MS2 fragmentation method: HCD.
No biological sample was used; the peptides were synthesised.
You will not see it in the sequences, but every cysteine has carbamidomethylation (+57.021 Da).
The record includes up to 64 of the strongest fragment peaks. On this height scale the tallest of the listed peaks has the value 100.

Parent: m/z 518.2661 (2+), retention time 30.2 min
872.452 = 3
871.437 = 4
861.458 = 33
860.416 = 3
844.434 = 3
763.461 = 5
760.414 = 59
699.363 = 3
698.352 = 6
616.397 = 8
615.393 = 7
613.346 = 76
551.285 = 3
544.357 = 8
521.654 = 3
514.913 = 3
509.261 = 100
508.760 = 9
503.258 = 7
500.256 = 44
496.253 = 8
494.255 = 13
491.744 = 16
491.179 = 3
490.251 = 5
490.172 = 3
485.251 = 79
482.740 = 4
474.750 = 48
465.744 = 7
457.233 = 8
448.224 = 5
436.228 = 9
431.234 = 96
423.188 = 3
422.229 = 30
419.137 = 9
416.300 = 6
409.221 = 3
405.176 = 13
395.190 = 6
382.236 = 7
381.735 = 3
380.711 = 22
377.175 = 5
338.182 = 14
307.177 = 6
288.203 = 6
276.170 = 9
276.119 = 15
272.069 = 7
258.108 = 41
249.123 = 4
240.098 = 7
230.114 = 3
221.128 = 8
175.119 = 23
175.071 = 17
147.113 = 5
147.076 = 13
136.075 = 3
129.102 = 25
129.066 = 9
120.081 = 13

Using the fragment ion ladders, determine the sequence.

The precursor is at m/z 518.2661, its charge is 2+, and its neutral mass is 1034.518 Da.

Here is the y series, read from the C-terminus and starting from water plus a proton (19.018):
y1 175.119: +156.101 = R
y2 338.182: +163.063 = Y
y3 485.251: +147.069 = F
y4 613.346: +128.095 = K
y5 760.414: +147.068 = F
y6 861.458: +101.044 = T
How far from the last y ion to MH+? 174.07 = possibly S + S

b series read N-terminus first; origin at a proton (1.007):
b2 175.071: +174.064 = possibly S + S
b3 276.119: +101.048 = T
b4 423.188: +147.069 = F
b5 551.285: +128.097 = K
b6 698.352: +147.067 = F
Spacing between the final b ion and MH+ minus water: 319.16 = maybe R + Y; order not shown

Reading, N- to C-terminus: [gap 174.064]TFKFYR (unresolved stretches are given as masses).

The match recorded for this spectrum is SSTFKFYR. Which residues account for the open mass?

- SS: calculated 174.064, observed 174.064
Calculated mass 1034.519 Da; observed 1034.518 Da.

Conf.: confident, 99%
Explained peaks: F immonium = 120.081; Y immonium = 136.075; a_2 = 147.076; b_2 = 175.071; y_1 = 175.119; int TF-CO = 221.128; int TF = 249.123; b_3-H2O = 258.108; b_3 = 276.119; int FK = 276.170; y_4^2 = 307.177; y_2 = 338.182; y_5^2 = 380.711; a_4 = 395.190; b_4-H2O = 405.176; y_6-H2O^2 = 422.229; b_4 = 423.188; y_6^2 = 431.234; y_7-H2O^2 = 465.744; y_7^2 = 474.750; y_3 = 485.251; p-H2O^2 = 509.261; b_5 = 551.285; y_4 = 613.346; b_6 = 698.352; y_5 = 760.414; y_6-NH3 = 844.434; y_6 = 861.458